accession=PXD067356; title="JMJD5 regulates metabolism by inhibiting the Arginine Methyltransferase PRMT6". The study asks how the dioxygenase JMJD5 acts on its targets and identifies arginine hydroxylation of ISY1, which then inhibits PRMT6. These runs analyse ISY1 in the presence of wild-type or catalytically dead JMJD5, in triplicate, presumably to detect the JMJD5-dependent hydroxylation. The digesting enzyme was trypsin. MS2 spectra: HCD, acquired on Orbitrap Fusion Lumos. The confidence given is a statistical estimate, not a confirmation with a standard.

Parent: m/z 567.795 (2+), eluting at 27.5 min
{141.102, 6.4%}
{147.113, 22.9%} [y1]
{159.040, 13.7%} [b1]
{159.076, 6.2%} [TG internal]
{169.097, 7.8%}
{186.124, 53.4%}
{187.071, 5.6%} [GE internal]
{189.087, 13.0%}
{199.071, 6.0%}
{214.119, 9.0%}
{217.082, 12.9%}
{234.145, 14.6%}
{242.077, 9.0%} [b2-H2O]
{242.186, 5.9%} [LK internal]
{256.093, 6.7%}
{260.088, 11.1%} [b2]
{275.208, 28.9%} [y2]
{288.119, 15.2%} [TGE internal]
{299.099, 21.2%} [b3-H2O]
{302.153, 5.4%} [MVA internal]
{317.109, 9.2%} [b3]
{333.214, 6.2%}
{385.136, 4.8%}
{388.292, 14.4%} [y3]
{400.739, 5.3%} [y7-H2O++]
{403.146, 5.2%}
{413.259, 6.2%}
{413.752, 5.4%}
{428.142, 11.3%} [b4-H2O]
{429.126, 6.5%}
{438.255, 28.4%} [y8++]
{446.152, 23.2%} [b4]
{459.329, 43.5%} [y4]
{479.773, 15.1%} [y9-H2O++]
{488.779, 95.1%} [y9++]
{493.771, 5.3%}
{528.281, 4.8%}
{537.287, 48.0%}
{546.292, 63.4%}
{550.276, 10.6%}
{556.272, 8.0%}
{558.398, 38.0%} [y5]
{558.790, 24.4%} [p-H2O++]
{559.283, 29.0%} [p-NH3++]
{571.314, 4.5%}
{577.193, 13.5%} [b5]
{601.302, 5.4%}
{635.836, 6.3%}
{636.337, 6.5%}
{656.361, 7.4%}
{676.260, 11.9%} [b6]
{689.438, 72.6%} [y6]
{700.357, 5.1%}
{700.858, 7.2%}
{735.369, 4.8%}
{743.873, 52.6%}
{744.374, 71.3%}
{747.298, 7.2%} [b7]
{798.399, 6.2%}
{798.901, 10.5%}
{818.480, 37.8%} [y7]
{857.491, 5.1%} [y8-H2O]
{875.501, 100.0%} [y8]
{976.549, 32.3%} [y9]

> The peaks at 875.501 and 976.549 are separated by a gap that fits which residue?
Here the gap is 101.048, a match for threonine (T) with its residue mass of 101.048.

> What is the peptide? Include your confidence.
[Carbamyl]-DTGEMVALKK
Confidence in the match: 85%
Other candidates: something unlisted (15%)